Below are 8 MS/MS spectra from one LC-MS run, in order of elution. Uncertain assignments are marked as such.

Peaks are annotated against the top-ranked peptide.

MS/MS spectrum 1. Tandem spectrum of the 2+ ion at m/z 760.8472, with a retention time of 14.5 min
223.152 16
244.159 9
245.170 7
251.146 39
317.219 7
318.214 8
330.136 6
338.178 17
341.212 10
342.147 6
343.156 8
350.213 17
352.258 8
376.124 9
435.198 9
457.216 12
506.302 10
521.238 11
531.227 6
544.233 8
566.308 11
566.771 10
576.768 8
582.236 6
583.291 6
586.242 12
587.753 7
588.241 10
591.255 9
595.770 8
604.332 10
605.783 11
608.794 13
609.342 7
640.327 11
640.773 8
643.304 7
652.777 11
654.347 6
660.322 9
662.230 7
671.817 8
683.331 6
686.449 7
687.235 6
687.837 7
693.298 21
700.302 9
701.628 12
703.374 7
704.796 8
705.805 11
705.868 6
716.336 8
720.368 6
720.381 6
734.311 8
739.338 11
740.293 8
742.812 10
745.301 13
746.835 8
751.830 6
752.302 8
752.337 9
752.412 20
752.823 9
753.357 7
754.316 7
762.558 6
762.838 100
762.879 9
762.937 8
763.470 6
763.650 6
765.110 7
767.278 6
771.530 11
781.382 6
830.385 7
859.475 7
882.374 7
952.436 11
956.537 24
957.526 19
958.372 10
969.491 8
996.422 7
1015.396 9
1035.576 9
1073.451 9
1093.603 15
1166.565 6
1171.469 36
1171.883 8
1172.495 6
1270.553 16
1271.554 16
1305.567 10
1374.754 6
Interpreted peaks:
591.255 → y5
1015.396 → y8
1171.469 → y10
586.242 → y10 2+
1270.553 → y11
251.146 → b2
350.213 → b3
506.302 → b5
587.753 → b10 2+
521.238 → b9-H2O 2+
223.152 → a2
751.830 → precursor-H2O 2+
752.337 → precursor-NH3 2+
1271.554 → y11 M+1
Peptide matches:
1. HLVGVC[Carbamidomethyl]YTEDEAK	strong, 90%
Error: -11.7 ppm
Matched intensity: 20%

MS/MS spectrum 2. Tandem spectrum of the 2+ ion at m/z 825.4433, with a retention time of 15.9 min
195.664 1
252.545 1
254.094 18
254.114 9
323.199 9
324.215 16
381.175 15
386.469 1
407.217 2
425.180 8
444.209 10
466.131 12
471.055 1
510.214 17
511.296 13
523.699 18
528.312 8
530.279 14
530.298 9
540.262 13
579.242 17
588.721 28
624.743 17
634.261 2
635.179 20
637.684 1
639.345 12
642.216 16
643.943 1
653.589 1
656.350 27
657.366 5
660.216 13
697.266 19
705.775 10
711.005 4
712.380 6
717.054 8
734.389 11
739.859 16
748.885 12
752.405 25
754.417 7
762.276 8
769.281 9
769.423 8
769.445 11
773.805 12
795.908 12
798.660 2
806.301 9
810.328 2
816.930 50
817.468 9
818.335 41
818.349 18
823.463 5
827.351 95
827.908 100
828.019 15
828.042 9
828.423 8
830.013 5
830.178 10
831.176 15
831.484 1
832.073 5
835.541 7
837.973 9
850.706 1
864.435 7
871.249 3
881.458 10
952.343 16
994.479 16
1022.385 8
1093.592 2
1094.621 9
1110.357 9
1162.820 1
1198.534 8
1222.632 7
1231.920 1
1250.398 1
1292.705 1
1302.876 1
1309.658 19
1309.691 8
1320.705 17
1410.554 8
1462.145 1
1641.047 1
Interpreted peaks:
528.312 → y4
752.405 → y6
881.458 → y7
1093.592 → y9
1222.632 → y10
1309.658 → y11
656.350 → b6
769.445 → b7
511.296 → y4-NH3
734.389 → y6-H2O
323.199 → b3-H2O
540.262 → b5-NH3
816.930 → precursor-NH3 2+
Peptide matches:
1. QVLSEVIESHRPQK	strong, 90%
Error: -10.7 ppm
Matched intensity: 19%

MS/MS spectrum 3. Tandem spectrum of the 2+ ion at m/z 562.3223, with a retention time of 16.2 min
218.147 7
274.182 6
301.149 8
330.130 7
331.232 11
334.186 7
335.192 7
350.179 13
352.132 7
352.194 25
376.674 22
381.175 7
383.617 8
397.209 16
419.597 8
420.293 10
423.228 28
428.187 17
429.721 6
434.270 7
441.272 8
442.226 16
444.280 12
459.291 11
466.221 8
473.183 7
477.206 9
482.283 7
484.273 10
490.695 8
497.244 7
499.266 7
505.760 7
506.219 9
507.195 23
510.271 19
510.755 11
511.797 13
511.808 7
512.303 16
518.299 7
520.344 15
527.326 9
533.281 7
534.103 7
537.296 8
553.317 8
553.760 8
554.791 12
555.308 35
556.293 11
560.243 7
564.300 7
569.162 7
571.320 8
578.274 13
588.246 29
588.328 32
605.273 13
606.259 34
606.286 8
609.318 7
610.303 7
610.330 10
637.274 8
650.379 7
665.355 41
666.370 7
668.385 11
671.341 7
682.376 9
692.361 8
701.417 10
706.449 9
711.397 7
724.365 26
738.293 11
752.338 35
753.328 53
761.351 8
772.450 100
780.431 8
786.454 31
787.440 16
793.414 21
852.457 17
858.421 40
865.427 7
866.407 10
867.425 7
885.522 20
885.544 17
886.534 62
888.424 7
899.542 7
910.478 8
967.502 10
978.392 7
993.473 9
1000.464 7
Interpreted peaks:
218.147 → y2
331.232 → y3
459.291 → y4
588.328 → y5
701.417 → y6
772.450 → y7
885.544 → y8
511.808 → y9 2+
352.194 → b3
423.228 → b4
665.355 → b6
793.414 → b7
397.209 → b7 2+
571.320 → y5-NH3
434.270 → y8-H2O 2+
334.186 → b3-H2O
518.299 → b5-H2O
553.317 → precursor-H2O 2+
442.226 → internal ALEQ
484.273 → internal LEQI
Peptide matches:
1. THIALEQIAK	very strong, 99%
Error: -8.6 ppm
Matched intensity: 27%

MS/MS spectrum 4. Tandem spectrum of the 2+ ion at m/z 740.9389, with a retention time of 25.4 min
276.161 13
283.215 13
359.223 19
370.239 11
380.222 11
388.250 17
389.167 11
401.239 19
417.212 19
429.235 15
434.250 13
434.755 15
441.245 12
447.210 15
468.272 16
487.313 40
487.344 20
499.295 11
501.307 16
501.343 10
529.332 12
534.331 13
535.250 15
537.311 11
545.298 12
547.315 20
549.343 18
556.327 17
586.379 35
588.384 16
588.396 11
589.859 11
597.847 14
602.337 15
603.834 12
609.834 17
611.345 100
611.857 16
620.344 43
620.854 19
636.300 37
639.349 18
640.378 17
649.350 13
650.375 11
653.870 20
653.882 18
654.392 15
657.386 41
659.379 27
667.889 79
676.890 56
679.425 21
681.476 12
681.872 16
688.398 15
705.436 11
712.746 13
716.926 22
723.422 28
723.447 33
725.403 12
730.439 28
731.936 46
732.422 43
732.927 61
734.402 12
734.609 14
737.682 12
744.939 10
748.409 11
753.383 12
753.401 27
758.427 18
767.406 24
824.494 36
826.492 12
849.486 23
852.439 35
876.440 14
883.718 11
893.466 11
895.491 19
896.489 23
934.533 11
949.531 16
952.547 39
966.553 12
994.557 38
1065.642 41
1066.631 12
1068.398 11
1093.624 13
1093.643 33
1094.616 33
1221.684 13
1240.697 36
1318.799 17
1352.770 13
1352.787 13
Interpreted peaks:
388.250 → y3
487.313 → y4
586.379 → y5
723.447 → y6
824.494 → y7
952.547 → y8
1065.642 → y9
620.344 → y11 2+
1352.787 → y12
676.890 → y12 2+
529.332 → b5
657.386 → b6
758.427 → b7
895.491 → b8
994.557 → b9
1093.643 → b10
547.315 → b10 2+
1221.684 → b11
611.345 → b11 2+
667.889 → b12 2+
370.239 → y3-H2O
934.533 → y8-H2O
468.272 → y8-NH3 2+
602.337 → b11-H2O 2+
659.379 → b12-NH3 2+
730.439 → a7
731.936 → precursor-H2O 2+
732.422 → precursor-NH3 2+
732.927 → precursor-NH3 2+ M+1
Peptide matches:
1. KLSSLQTHVVQLK	very strong, 99%
Error: -9.5 ppm
Matched intensity: 46%

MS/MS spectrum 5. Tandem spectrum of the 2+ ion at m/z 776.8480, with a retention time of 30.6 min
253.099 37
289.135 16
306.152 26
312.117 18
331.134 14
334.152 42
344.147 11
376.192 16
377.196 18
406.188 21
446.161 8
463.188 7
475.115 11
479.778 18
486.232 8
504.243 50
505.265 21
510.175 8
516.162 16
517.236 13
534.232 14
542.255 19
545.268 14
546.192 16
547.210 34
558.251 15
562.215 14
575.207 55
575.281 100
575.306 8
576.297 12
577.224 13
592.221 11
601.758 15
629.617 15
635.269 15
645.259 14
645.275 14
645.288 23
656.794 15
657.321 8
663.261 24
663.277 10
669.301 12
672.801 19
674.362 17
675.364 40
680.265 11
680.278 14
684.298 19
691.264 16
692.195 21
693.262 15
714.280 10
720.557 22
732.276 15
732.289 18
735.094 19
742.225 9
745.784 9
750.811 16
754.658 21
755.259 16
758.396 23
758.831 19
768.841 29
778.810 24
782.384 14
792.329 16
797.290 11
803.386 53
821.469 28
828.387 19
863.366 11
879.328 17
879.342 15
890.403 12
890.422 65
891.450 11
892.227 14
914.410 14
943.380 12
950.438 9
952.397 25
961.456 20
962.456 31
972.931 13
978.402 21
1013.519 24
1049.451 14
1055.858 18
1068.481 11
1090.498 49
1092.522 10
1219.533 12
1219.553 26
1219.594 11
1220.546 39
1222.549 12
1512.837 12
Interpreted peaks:
376.192 → y3
504.243 → y4
575.281 → y5
674.362 → y6
803.386 → y7
890.422 → y8
961.456 → y9
1090.498 → y10
1219.553 → y11
334.152 → b2
463.188 → b3
663.277 → b5
879.342 → b7
978.402 → b8
1049.451 → b9
486.232 → y4-H2O
558.251 → y5-NH3
657.321 → y6-NH3
601.758 → y11-NH3 2+
645.259 → b5-H2O
732.289 → b6-H2O
306.152 → a2
1220.546 → y11 M+1
Peptide matches:
1. WFEEASEVAQSNR	very strong, 99%
Error: -9.0 ppm
Matched intensity: 33%

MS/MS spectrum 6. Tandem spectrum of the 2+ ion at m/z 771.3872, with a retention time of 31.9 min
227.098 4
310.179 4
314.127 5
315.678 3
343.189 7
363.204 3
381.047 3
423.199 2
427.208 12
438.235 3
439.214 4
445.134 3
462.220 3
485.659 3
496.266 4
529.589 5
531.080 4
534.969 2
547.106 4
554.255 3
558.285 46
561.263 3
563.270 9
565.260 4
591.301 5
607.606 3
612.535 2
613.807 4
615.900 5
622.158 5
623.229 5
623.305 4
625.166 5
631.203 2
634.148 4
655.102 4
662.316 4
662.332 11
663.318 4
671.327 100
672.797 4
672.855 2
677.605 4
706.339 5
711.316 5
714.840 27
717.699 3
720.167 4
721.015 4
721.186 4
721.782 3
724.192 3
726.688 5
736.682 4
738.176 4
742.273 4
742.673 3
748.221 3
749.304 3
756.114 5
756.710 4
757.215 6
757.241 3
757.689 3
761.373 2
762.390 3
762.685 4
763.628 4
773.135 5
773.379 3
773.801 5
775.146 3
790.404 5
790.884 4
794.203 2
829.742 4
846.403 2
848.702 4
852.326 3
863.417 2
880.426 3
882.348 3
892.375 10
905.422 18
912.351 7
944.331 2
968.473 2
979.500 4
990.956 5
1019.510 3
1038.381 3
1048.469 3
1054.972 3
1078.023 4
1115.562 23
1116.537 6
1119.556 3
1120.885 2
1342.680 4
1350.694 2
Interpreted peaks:
462.220 → y4
563.270 → y5
790.404 → y7
905.422 → y8
1115.562 → y10
558.285 → y10 2+
671.327 → y12 2+
714.840 → y13 2+
427.208 → b4
880.426 → b8
979.500 → b9
773.379 → y7-NH3
613.807 → y11-H2O 2+
662.332 → y12-H2O 2+
706.339 → y13-NH3 2+
863.417 → b8-NH3
762.390 → precursor-H2O 2+
Peptide matches:
1. ISPEPLDQVTESAR	very strong, 99%
Error: -8.7 ppm
Matched intensity: 47%

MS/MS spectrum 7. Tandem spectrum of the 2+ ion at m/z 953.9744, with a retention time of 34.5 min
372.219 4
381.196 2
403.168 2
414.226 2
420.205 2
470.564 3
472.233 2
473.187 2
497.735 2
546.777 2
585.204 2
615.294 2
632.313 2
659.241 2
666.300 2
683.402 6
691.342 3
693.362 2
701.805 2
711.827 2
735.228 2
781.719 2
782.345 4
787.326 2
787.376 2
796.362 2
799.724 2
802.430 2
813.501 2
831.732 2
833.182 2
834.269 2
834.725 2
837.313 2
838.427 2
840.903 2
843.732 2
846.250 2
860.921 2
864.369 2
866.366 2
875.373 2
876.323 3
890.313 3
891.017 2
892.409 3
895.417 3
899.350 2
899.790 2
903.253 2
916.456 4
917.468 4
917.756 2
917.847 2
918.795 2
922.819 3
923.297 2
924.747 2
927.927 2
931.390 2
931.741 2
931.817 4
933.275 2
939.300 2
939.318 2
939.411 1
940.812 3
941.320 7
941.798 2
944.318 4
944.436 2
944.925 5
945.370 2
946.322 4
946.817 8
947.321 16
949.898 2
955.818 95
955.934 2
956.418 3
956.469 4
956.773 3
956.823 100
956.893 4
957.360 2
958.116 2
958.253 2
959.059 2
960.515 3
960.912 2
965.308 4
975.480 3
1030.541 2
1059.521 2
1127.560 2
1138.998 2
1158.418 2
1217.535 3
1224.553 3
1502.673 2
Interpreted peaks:
372.219 → y3
683.402 → y6
1224.553 → b10
711.827 → b12 2+
892.409 → b7-NH3
Peptide matches:
1. RNPEPWETVDPTIPQK	weak, 60%
2. none of these	weak, 40%

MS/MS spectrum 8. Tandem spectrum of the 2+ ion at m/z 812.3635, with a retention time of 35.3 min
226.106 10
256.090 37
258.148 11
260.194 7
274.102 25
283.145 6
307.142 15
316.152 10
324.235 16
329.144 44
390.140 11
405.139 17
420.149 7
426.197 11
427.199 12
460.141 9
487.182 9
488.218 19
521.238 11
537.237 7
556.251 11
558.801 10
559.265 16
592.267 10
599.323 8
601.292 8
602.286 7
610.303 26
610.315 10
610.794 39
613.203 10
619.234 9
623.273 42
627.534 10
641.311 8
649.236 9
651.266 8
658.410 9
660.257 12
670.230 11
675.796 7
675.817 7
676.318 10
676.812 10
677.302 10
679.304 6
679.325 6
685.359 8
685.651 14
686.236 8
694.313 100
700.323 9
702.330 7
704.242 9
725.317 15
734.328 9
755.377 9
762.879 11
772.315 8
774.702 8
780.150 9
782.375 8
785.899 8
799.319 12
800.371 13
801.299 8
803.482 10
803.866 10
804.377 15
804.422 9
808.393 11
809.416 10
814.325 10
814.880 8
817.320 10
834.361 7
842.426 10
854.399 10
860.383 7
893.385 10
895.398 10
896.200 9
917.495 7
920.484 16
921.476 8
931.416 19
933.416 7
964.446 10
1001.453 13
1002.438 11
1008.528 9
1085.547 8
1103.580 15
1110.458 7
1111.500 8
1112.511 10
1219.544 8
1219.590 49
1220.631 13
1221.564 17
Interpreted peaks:
307.142 → y2
623.273 → y6
694.313 → y7
920.484 → y9
1219.590 → y12
610.303 → y12 2+
675.817 → y13 2+
274.102 → b3
405.139 → b4
704.242 → b7
817.320 → b8
1001.453 → b10
677.302 → y7-NH3
601.292 → y12-H2O 2+
256.090 → b3-H2O
686.236 → b7-H2O
799.319 → b8-H2O
803.866 → precursor-NH3 2+
390.140 → internal SAAC[Carbamidomethyl]
676.318 → y13 2+ M+1
Peptide matches:
1. ASDMPDSLLASSAAC[Carbamidomethyl]K	strong, 90%
Error: -9.6 ppm
Matched intensity: 34%

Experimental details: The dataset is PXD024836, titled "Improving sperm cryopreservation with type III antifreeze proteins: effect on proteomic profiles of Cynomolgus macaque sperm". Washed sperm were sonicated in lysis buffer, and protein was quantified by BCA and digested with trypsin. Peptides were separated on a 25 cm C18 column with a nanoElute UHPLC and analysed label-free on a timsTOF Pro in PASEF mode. Sample details: organism: Macaca fascicularis; material: sperm. Digestion: trypsin. MS instrument: timsTOF Pro.